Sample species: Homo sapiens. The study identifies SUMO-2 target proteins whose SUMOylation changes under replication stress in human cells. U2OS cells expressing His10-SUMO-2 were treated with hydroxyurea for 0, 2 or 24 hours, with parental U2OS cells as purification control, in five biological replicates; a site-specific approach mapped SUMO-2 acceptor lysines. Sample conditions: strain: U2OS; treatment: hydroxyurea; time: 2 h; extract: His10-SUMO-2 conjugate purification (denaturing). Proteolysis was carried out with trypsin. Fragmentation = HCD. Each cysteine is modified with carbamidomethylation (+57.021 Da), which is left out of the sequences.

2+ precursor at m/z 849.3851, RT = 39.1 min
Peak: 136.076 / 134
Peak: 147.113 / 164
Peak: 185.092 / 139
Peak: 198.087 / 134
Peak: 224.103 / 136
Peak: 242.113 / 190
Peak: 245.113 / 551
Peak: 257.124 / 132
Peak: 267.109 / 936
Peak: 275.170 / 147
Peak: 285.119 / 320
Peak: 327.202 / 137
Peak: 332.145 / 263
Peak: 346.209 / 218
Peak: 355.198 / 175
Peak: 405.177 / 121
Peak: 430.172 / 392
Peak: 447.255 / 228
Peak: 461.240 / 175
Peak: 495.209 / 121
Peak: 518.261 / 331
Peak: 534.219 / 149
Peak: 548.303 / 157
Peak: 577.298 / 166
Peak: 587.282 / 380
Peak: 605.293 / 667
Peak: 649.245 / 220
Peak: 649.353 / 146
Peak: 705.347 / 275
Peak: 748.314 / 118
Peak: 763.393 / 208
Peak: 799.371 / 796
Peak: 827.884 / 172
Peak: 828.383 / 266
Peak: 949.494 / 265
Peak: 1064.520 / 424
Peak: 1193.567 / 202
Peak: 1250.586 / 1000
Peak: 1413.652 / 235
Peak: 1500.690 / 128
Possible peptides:
1. [+43.0058]-GPSYGEDVSNTTTAQK, 99%
Formula: C69H108N20O30; Calculated monoisotopic mass: 1696.7540 Da; Source protein: Protein PML (PML, P29590); Protein's organism: Homo sapiens; Precursor neutral mass: 1696.756 Da; Stretches of unproven order: V8-S9
Peaks accounted for: 136.076 (Imm-Y) | 147.113 (y1) | 185.092 (int. PS) | 198.087 (b2) | 257.124 (a3) | 267.109 (b3-H2O) | 275.170 (y2) | 285.119 (b3) | 346.209 (y3) | 405.177 (int. PSYG) | 430.172 (b4-H2O) | 447.255 (y4) | 534.219 (int. PSYGE) | 548.303 (y5) | 649.245 (int. PSYGED) | 649.353 (y6) | 763.393 (y7) | 799.371 (y15++) | 949.494 (y9) | 1064.520 (y10) | 1193.567 (y11) | 1250.586 (y12) | 1413.652 (y13) | 1500.690 (y14)